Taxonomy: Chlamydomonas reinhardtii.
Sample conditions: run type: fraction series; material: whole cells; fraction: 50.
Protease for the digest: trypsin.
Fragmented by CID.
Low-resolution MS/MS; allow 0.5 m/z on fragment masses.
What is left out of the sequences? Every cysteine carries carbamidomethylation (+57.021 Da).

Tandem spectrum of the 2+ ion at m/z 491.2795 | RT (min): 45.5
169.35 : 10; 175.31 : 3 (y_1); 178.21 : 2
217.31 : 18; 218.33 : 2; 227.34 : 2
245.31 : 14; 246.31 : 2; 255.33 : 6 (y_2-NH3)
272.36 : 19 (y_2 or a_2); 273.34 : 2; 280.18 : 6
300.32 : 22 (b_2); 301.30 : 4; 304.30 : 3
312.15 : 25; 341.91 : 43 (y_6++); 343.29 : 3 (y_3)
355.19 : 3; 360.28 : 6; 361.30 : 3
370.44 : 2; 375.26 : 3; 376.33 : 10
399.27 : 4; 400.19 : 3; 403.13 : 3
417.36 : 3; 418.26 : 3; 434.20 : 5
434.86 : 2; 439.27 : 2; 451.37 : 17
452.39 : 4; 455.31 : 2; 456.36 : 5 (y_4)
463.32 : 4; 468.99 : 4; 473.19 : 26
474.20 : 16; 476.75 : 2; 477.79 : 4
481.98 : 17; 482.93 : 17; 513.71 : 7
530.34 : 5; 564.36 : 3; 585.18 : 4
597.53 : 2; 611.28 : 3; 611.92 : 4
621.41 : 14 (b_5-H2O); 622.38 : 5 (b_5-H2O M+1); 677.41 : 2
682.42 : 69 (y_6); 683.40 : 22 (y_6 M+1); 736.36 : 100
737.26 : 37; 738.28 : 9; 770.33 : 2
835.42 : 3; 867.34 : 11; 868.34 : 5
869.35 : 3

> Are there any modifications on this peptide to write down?
No modification to report.

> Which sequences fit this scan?
WLPELAPR
Confidence: 0.98

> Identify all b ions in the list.
b2.

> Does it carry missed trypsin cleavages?
It has none.

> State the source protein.
DEAH-box nuclear pre-mRNA splicing factor (CHLRE_08g358563v5, A0A2K3DG81), residues 824 to 831.

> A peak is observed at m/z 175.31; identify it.
The peak at m/z 175.31 comes from y_1, that is, the last residue (R), charge 1+.